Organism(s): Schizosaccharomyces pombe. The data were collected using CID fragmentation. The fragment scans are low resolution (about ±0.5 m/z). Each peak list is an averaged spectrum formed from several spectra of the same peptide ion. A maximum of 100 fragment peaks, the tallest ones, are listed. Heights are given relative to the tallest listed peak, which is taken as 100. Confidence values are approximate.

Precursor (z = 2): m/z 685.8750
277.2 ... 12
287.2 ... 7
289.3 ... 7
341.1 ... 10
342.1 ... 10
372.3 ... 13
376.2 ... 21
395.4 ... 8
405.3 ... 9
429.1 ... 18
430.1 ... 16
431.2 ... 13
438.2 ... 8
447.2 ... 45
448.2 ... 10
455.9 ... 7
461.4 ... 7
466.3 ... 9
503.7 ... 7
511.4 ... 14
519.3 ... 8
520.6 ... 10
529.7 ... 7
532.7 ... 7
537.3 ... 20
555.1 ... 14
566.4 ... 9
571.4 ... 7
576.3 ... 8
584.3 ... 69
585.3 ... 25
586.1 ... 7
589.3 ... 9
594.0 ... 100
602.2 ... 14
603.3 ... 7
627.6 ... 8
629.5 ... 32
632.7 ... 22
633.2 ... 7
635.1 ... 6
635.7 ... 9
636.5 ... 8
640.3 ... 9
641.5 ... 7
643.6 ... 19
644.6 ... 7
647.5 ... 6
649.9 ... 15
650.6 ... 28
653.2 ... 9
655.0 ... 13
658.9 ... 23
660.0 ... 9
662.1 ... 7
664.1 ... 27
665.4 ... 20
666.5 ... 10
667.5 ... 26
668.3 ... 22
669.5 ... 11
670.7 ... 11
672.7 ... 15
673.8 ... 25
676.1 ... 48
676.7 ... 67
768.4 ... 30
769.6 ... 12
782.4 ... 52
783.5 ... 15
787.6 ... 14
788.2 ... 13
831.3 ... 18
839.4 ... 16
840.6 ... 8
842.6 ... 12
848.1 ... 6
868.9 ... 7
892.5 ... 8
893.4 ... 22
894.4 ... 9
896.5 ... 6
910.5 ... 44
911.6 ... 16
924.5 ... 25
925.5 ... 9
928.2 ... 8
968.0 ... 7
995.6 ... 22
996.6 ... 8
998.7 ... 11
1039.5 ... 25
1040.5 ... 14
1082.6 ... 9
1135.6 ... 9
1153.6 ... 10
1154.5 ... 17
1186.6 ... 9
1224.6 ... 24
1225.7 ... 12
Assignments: {"289.3": "y_3", "376.2": "y_4", "447.2": "y_5", "584.3": "y_6", "782.4": "y_8", "910.5": "y_9", "455.9": "y_9++", "1039.5": "y_10", "1186.6": "y_11", "594.0": "y_11++", "629.5": "y_12++", "589.3": "b_5", "924.5": "b_8", "995.6": "b_9", "1082.6": "b_10", "1153.6": "b_11", "1224.6": "b_12", "665.4": "y_7-H2O", "892.5": "y_9-H2O", "571.4": "b_5-H2O", "1135.6": "b_11-H2O", "896.5": "a_8", "676.7": "prec-H2O++", "448.2": "y_5 isotope", "585.3": "y_6 isotope", "666.5": "y_7-H2O isotope", "783.5": "y_8 isotope", "911.6": "y_9 isotope", "925.5": "b_8 isotope", "996.6": "b_9 isotope", "1040.5": "y_10 isotope", "1225.7": "b_12 isotope"}
Best candidate: LAFEQVVHASAAK (near certain)
Modifications: none | Elemental formula: C62H99N17O18 | Monoisotopic mass: 1369.7354 Da | Intensity explained: 46% | Bond coverage: 11 of 12 | Protein: UPF0674 endoplasmic reticulum membrane protein C2G5.01 (SPBC2G5.01, O94280) | Order not fixed by the main ion series: none